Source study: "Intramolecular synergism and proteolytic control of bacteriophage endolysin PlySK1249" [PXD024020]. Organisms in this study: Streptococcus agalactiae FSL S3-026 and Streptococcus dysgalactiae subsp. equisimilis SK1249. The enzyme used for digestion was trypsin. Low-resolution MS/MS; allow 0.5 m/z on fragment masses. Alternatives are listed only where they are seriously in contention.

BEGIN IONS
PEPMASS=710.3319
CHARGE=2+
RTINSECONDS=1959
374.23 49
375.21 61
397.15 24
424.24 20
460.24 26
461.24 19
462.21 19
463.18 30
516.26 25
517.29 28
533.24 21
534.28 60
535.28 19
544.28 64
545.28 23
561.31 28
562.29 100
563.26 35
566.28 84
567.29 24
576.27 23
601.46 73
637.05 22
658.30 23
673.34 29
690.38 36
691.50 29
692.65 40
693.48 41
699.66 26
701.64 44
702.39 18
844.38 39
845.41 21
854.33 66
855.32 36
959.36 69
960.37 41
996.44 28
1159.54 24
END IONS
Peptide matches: {"FANKDYDAAYNK": 0.99}
Mods: none
Elemental formula: C64H90N16O21
Error: +1.8 ppm
Backbone bonds with an ion: 9 of 11
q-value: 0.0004
Precursor neutral mass: 1418.649 Da
Order not shown by the fragments: Y6-D7, N11-K12
Fragment annotation:
| m/z | ion |
|---|---|
| 424.24 | y3 |
| 461.24 | b4 |
| 463.18 | b8^2+ |
| 544.28 | y9^2+ |
| 566.28 | y5 |
| 567.29 | y5 M+1 |
| 576.27 | b5 |
| 601.46 | y10^2+ |
| 637.05 | y11^2+ |
| 701.64 | p-H2O^2+ |
| 844.38 | y7 |
| 845.41 | y7 M+1 |
| 854.33 | b7 |
| 855.32 | b7 M+1 |
| 959.36 | y8 |
| 960.37 | y8 M+1 |
| 996.44 | b9 |
| 1159.54 | b10 |